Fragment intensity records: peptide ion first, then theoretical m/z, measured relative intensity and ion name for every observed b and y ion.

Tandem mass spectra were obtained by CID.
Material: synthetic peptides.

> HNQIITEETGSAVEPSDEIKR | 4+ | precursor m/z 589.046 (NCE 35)
175.119 -> 2 "y1" | 247.130 -> 5 "b4++" | 273.174 -> 4 "y4++" | 282.156 -> 5 "y7+++" | 303.672 -> 14 "b5++" | 325.170 -> 5 "y8+++" | 354.195 -> 18 "b6++" | 358.193 -> 3 "y9+++" | 374.203 -> 29 "y6++" | 380.168 -> 4 "b3"
381.872 -> 2 "y10+++" | 410.882 -> 8 "y11+++" | 416.298 -> 7 "y3" | 418.717 -> 2 "b7++" | 422.730 -> 21 "y7++" | 463.572 -> 3 "y13+++" | 483.238 -> 19 "b8++" | 487.251 -> 21 "y8++" | 493.252 -> 39 "b4" | 506.586 -> 20 "y14+++"
533.762 -> 50 "b9++" | 536.785 -> 100 "y9++" | 545.341 -> 35 "y4" | 549.600 -> 10 "y15+++" | 562.273 -> 43 "b10++" | 572.304 -> 82 "y10++" | 583.283 -> 41 "y16+++" | 606.336 -> 56 "b5" | 615.820 -> 43 "y11++" | 620.978 -> 7 "y17+++"
641.307 -> 9 "b12++" | 644.331 -> 88 "y12++" | 658.672 -> 11 "y18+++" | 660.367 -> 15 "y5" | 694.854 -> 43 "y13++" | 701.359 -> 13 "y19+++" | 739.373 -> 11 "y20+++" | 747.400 -> 8 "y6" | 759.376 -> 38 "y14++" | 823.897 -> 10 "y15++"
836.426 -> 9 "b7" | 844.452 -> 4 "y7" | 847.405 -> 4 "b16++" | 874.421 -> 37 "y16++" | 904.919 -> 3 "b17++" | 930.963 -> 1 "y17++" | 965.469 -> 9 "b8" | 969.440 -> 2 "b18++" | 973.495 -> 2 "y8" | 987.505 -> 2 "y18++"
1051.534 -> 1 "y19++" | 1066.516 -> 1 "b9" | 1108.556 -> 1 "y20++" | 1123.538 -> 2 "b10" | 1210.570 -> 1 "b11" | 1287.654 -> 1 "y12"

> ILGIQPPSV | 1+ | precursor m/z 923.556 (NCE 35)
284.197 -> 1 "b3" | 302.171 -> 8 "y3" | 397.281 -> 1 "b4" | 399.224 -> 100 "y4" | 525.340 -> 6 "b5" | 527.282 -> 6 "y5" | 622.392 -> 4 "b6" | 640.366 -> 1 "y6" | 697.388 -> 3 "y7" | 719.445 -> 1 "b7"
806.477 -> 7 "b8" | 810.472 -> 1 "y8"

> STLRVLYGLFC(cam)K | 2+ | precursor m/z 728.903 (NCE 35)
302.171 -> 1 "b3" | 307.143 -> 36 "y2" | 417.248 -> 1 "b7++" | 445.758 -> 1 "b8++" | 454.212 -> 32 "y3" | 458.272 -> 11 "b4" | 500.270 -> 1 "y8++" | 502.300 -> 3 "b9++" | 557.341 -> 7 "b5" | 567.296 -> 9 "y4"
575.835 -> 2 "b10++" | 578.321 -> 3 "y9++" | 624.317 -> 37 "y5" | 634.863 -> 8 "y10++" | 655.850 -> 2 "b11++" | 670.425 -> 34 "b6" | 685.387 -> 3 "y11++" | 787.381 -> 33 "y6" | 833.488 -> 47 "b7" | 890.509 -> 22 "b8"
900.465 -> 14 "y7" | 999.533 -> 12 "y8" | 1003.594 -> 88 "b9" | 1150.662 -> 100 "b10" | 1155.634 -> 2 "y9" | 1268.718 -> 1 "y10" | 1310.693 -> 29 "b11"

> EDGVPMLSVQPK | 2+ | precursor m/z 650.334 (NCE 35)
244.166 -> 2 "y2" | 245.077 -> 1 "b2" | 302.098 -> 4 "b3" | 372.224 -> 2 "y3" | 401.167 -> 17 "b4" | 450.255 -> 20 "y8++" | 471.293 -> 1 "y4" | 498.219 -> 1 "b5" | 499.789 -> 1 "y9++" | 528.299 -> 1 "y10++"
558.325 -> 7 "y5" | 585.813 -> 1 "y11++" | 629.260 -> 1 "b6" | 671.409 -> 4 "y6" | 742.344 -> 2 "b7" | 802.449 -> 1 "y7" | 829.376 -> 1 "b8" | 899.502 -> 100 "y8" | 928.444 -> 1 "b9" | 998.570 -> 1 "y9"
1055.592 -> 2 "y10" | 1056.503 -> 2 "b10" | 1153.556 -> 1 "b11" | 1170.619 -> 1 "y11"

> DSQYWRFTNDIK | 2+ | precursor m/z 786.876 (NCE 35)
260.197 -> 21 "y2" | 331.125 -> 3 "b3" | 369.195 -> 1 "y6++" | 375.224 -> 2 "y3" | 447.246 -> 1 "y7++" | 489.267 -> 3 "y4" | 492.222 -> 1 "b7++" | 494.188 -> 5 "b4" | 540.285 -> 1 "y8++" | 542.746 -> 2 "b8++"
590.314 -> 4 "y5" | 599.767 -> 3 "b9++" | 621.817 -> 5 "y9++" | 657.281 -> 8 "b10++" | 680.267 -> 5 "b5" | 685.846 -> 6 "y10++" | 713.823 -> 2 "b11++" | 729.362 -> 86 "y11++" | 737.383 -> 6 "y6" | 836.369 -> 8 "b6"
893.484 -> 7 "y7" | 983.437 -> 12 "b7" | 1079.563 -> 9 "y8" | 1084.485 -> 7 "b8" | 1198.528 -> 18 "b9" | 1242.627 -> 5 "y9" | 1313.555 -> 100 "b10" | 1370.685 -> 1 "y10" | 1426.639 -> 26 "b11"

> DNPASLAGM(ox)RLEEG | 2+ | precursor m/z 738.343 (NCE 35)
230.077 -> 1 "b2" | 327.130 -> 1 "b3" | 334.124 -> 4 "y3" | 398.167 -> 4 "b4" | 404.187 -> 1 "y7++" | 447.209 -> 2 "y4" | 485.199 -> 3 "b5" | 496.247 -> 1 "y9++" | 515.243 -> 9 "b10++" | 571.785 -> 8 "b11++"
575.282 -> 1 "y11++" | 598.283 -> 5 "b6" | 603.310 -> 10 "y5" | 623.808 -> 50 "y12++" | 636.306 -> 32 "b12++" | 669.320 -> 18 "b7" | 680.830 -> 6 "y13++" | 700.827 -> 100 "b13++" | 726.342 -> 5 "b8" | 750.345 -> 4 "y6"
807.367 -> 30 "y7" | 873.377 -> 4 "b9" | 878.404 -> 22 "y8" | 991.488 -> 6 "y9" | 1029.478 -> 7 "b10" | 1078.520 -> 8 "y10" | 1142.562 -> 26 "b11" | 1149.557 -> 1 "y11" | 1246.610 -> 3 "y12" | 1271.605 -> 27 "b12"
1360.653 -> 1 "y13"

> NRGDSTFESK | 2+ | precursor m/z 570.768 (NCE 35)
234.145 -> 40 "y2" | 271.151 -> 5 "b2" | 306.155 -> 1 "y5++" | 316.143 -> 2 "b6++" | 328.173 -> 3 "b3" | 349.671 -> 1 "y6++" | 363.187 -> 5 "y3" | 407.185 -> 3 "y7++" | 435.696 -> 9 "y8++" | 443.200 -> 33 "b4"
454.199 -> 4 "b8++" | 497.715 -> 13 "b9++" | 510.256 -> 8 "y4" | 530.232 -> 9 "b5" | 611.304 -> 3 "y5" | 631.279 -> 13 "b6" | 698.336 -> 31 "y6" | 778.348 -> 25 "b7" | 813.362 -> 5 "y7" | 870.384 -> 11 "y8"
907.390 -> 100 "b8" | 994.422 -> 33 "b9" | 1026.485 -> 1 "y9"